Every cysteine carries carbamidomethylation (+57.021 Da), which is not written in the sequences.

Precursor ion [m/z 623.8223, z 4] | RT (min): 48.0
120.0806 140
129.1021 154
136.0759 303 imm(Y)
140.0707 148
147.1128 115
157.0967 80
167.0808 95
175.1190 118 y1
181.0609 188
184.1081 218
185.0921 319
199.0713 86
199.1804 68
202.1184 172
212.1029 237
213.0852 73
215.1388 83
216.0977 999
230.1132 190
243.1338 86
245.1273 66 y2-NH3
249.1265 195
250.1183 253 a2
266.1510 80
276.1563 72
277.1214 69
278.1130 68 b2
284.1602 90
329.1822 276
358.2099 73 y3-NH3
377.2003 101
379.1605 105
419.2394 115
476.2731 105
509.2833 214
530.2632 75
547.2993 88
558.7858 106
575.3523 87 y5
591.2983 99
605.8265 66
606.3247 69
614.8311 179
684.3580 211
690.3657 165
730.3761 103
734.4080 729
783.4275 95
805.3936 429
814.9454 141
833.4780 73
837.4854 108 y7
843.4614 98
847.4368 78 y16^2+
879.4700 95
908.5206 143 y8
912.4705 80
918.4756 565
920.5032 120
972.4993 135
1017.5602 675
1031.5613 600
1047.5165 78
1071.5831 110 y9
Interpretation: NYVALTHNVGGTGHYAYVSILSR [90%]
Elemental formula: C112H170N32O33 | Calculated monoisotopic mass: 2491.2608 Da | Precursor error: -0.3 ppm | Intensity explained: 12% | Cleavages seen: 7 of 22 | Precursor neutral mass: 2491.260 Da

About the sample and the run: Sample conditions: organism: Metallosphaera javensis and Candidatus Micrarchaeota ARM-1; material: whole cells; treatment: co-culture with symbiont ARM-1. The protease here was trypsin. Instrument = Orbitrap Exploris 480; fragmentation = HCD.